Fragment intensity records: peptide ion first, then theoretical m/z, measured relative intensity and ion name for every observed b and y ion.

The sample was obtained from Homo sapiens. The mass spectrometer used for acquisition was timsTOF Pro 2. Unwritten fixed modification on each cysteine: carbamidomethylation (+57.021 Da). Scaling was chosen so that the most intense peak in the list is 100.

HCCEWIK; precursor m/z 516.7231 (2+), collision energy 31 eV
298.097(28) (b2)
458.127(36) (b3)
587.170(100) (b4)
773.249(37) (b5)
886.333(19) (b6)
895.380(40) (y6)

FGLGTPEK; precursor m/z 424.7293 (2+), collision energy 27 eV
373.208(88) (y3)
474.256(100) (y4)
531.277(50) (y5)
644.361(49) (y6)
701.383(46) (y7)
702.346(59) (b7)

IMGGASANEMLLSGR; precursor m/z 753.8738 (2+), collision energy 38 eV
245.132(57) (b2)
319.172(35) (y3)
430.212(85) (b5)
432.257(51) (y4)
545.341(49) (y5)
676.381(100) (y6)
702.324(59) (b8)
805.424(39) (y7)
831.367(43) (b9)
919.467(36) (y8)
990.504(59) (y9)
1075.491(32) (b11)
1077.536(50) (y10)
1148.573(36) (y11)
1205.594(24) (y12)
1262.616(48) (y13)
1393.656(28) (y14)

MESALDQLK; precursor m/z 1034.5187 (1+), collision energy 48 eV
348.122(41) (b3)
419.159(97) (b4)
503.282(84) (y4)
616.366(69) (y5)
647.271(100) (b6)
687.404(73) (y6)
774.436(71) (y7)
775.329(92) (b7)
888.413(21) (b8)

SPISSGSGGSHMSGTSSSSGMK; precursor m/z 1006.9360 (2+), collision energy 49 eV
278.153(80) (y2)
298.176(75) (b3)
385.208(85) (b4)
422.207(51) (y4)
509.239(62) (y5)
683.303(100) (y7)
730.337(52) (b9)
784.351(73) (y8)
817.369(69) (b10)
841.372(78) (y9)
928.404(45) (y10)
954.428(17) (b11)
1059.445(42) (y11)
1196.503(36) (y12)
1229.521(40) (b14)
1283.535(37) (y13)
1330.569(48) (b15)
1484.610(36) (y16)

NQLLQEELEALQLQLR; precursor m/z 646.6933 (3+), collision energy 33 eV
356.193(49) (b3)
416.262(45) (y3)
529.346(41) (y4)
597.336(39) (b5)
657.404(66) (y5)
726.378(46) (b6)
770.488(25) (y6)
841.525(100) (y7)
855.421(41) (b7)
968.505(22) (b8)
970.568(26) (y8)
1097.547(24) (b9)
1168.584(25) (b10)

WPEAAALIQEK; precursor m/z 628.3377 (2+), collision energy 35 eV
517.298(100) (y4)
630.382(34) (y5)
701.419(95) (y6)
772.456(54) (y7)
843.493(32) (y8)
852.461(21) (b8)
972.536(83) (y9)
1069.589(45) (y10)

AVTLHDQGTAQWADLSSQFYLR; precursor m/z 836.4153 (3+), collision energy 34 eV
288.203(20) (y2)
450.732(10) (y7^2+)
451.266(14) (y3)
462.233(12) (b9^2+)
497.751(15) (b10^2+)
507.274(17) (y8^2+)
522.303(19) (b5)
561.781(19) (b11^2+)
564.788(16) (y9^2+)
598.335(39) (y4)
600.306(22) (y10^2+)
637.330(12) (b6)
654.820(33) (b12^2+)
690.339(17) (b13^2+)
693.346(21) (y11^2+)
726.393(35) (y5)
747.852(33) (b14^2+)
757.375(20) (y12^2+)
765.389(21) (b7)
804.394(17) (b15^2+)
813.425(60) (y6)
822.410(8) (b8)
847.910(16) (b16^2+)
871.928(16) (y15^2+)
891.426(16) (b17^2+)
900.457(100) (y7)
923.458(9) (b9)
935.958(17) (y16^2+)
993.471(10) (y17^2+)
994.495(38) (b10)
1013.541(10) (y8)
1028.990(11) (b19^2+)
1062.001(12) (y18^2+)
1110.521(9) (b20^2+)
1122.554(55) (b11)
1128.568(33) (y9)
1199.605(33) (y10)
1308.633(11) (b12)
1379.670(7) (b13)
1385.685(9) (y11)

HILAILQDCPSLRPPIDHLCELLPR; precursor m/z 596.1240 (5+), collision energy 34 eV
251.150(31) (b2)
272.172(40) (y2)
364.234(27) (b3)
435.271(88) (b4)
498.340(30) (y4)
519.282(44) (y8^2+)
548.355(45) (b5)
576.795(46) (y9^2+)
627.382(48) (y5)
661.440(42) (b6)
730.390(44) (y12^2+)
759.417(31) (b13^2+)
787.413(60) (y6)
808.440(100) (y13^2+)
900.497(39) (y7)
908.499(47) (y15^2+)
957.025(25) (y16^2+)
1037.556(3) (y8)
1459.773(12) (y12)

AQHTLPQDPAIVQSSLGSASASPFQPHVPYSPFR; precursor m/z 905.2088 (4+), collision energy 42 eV
337.162(51) (b3)
419.240(47) (y3)
446.220(47) (b8^2+)
506.272(63) (y4)
530.265(58) (b10^2+)
550.288(54) (y9^2+)
551.294(57) (b5)
586.807(62) (b11^2+)
636.341(66) (b12^2+)
736.378(61) (y12^2+)
743.886(48) (b14^2+)
766.388(53) (y6)
776.405(24) (b7)
779.894(42) (y13^2+)
815.412(38) (y14^2+)
843.944(54) (b16^2+)
858.928(85) (y15^2+)
865.457(56) (y7)
891.432(55) (b8)
894.447(54) (y16^2+)
937.963(77) (y17^2+)
951.489(47) (b19^2+)
966.474(100) (y18^2+)
988.485(22) (b9)
1002.516(32) (y8)
1023.016(48) (y19^2+)
1059.522(19) (b10)
1066.532(37) (y20^2+)
1074.040(29) (b22^2+)
1099.568(32) (y9)
1110.048(45) (y21^2+)
1172.606(30) (b11)
1174.077(37) (y22^2+)
1271.674(65) (b12)
1374.695(32) (y11)